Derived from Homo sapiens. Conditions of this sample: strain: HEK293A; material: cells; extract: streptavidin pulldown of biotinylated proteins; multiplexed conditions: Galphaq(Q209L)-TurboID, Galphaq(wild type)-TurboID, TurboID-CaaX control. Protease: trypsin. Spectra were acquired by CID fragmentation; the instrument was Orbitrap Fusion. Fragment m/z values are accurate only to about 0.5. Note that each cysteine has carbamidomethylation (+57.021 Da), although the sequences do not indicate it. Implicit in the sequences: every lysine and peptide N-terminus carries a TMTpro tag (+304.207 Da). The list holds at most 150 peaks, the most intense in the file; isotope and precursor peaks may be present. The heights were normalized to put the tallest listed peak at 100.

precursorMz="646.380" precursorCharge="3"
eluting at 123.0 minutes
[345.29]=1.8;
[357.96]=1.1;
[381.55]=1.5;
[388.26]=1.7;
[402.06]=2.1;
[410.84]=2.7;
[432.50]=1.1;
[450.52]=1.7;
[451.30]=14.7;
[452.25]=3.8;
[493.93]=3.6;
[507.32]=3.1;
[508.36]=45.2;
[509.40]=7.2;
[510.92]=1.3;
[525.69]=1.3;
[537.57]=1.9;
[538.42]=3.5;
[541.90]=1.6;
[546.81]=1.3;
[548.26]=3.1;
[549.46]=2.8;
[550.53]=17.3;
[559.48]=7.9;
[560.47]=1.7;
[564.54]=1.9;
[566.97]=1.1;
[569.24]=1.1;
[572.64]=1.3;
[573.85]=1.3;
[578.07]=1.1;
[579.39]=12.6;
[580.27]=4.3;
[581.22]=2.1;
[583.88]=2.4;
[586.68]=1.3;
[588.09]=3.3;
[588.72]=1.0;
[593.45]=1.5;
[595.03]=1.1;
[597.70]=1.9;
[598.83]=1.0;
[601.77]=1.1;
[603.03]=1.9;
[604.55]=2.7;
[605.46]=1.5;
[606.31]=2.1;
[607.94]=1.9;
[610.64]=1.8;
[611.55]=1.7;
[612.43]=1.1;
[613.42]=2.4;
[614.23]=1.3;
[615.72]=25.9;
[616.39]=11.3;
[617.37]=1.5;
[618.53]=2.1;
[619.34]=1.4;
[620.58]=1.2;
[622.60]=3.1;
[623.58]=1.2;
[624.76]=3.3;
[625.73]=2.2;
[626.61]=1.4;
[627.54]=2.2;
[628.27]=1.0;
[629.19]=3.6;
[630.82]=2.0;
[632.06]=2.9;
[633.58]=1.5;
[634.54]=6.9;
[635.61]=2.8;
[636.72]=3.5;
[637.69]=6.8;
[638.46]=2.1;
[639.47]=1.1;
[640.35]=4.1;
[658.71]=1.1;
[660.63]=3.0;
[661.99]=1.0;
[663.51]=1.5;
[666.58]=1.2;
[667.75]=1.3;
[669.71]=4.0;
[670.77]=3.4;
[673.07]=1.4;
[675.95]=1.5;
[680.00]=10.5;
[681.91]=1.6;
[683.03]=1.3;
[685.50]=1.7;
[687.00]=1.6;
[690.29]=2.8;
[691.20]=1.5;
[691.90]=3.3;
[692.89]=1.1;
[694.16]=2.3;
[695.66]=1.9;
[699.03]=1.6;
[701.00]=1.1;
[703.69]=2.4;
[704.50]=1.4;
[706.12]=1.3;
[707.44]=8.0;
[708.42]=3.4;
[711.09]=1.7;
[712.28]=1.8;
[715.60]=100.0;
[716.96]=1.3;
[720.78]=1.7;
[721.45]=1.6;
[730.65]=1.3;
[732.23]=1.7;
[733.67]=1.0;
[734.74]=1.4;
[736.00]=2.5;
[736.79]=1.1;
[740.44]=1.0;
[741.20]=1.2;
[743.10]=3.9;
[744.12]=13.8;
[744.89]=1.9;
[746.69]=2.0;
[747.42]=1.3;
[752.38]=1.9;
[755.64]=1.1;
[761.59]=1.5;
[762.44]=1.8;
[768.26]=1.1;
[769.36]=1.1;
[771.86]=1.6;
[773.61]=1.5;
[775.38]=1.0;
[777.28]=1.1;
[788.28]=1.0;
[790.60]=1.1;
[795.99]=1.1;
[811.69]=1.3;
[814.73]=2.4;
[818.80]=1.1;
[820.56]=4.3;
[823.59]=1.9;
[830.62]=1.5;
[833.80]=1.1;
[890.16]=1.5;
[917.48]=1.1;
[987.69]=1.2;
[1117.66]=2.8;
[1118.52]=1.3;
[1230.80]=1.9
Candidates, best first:
- NQELQSIIQAGK | 99%
Formula: C72[13C]14H147N19[15N]4O26
Calculated monoisotopic mass: 1936.1239 Da
Intensity explained: 52%
Bond coverage: 5 of 11
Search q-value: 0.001
Species: Homo sapiens
Peak labels:
y1: 451.30
y1 M+1: 452.25
y2: 508.36
y2 M+1: 509.40
b7-H2O++: 550.53
b7++: 559.48
y3: 579.39
y3 M+1: 580.27
b8++: 615.72
b9++: 680.00
y4: 707.44
y4 M+1: 708.42
b10++: 715.60
b11++: 744.12
y5: 820.56
b7: 1117.66
b7 M+1: 1118.52